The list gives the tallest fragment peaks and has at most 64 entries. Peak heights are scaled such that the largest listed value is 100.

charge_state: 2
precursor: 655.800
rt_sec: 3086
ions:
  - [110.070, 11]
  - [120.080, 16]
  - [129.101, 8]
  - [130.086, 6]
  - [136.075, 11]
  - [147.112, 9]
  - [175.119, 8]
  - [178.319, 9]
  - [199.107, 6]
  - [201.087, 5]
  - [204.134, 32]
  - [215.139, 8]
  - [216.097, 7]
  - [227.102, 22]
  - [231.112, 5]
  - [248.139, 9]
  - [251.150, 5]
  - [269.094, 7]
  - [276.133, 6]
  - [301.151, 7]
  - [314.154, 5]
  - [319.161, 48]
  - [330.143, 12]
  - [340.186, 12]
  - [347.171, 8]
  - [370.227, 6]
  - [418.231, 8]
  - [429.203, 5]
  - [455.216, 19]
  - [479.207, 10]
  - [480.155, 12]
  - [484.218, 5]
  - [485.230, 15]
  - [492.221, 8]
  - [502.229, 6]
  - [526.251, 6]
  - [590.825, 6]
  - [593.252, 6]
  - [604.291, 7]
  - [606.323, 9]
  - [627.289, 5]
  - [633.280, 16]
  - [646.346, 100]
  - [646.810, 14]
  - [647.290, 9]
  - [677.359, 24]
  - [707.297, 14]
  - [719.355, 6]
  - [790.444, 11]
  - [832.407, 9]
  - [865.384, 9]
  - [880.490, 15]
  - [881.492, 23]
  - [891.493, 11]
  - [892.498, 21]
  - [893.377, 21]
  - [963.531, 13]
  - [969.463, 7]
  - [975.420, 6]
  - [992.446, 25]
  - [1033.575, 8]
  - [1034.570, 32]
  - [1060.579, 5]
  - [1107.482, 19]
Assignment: C[+125.0477]IHNNWVDGK (confidence 0.99)
Chemical formula: C57H83N17O17S; Theoretical neutral mass: 1309.5874 Da; Measured neutral mass: 1309.585 Da; Peptide ends: one end was not made by the enzyme; Stretches of unproven order: C1-I2
Peaks accounted for: 319.161 = y3 | 204.134 = y2 | 992.446 = b7 | 893.377 = b6 | 1107.482 = b8 | 485.230 = y8^2 | 707.297 = b5 | 110.070 = H immonium | 479.207 = b3 | 647.290 = p-17^2 | 832.407 = y7 | 865.384 = a6 | 147.112 = y1 | 129.101 = y1-18 | 418.231 = y4 | 301.151 = y3-18 | 969.463 = y8 | 130.086 = y1-17 | 975.420 = b7-17 | 593.252 = b4 | 314.154 = a2

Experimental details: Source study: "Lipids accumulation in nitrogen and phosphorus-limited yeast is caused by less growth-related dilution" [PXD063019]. Organisms in this study: Yarrowia lipolytica and Rhodotorula toruloides. For digestion, trypsin was used. Peptides were fragmented with HCD.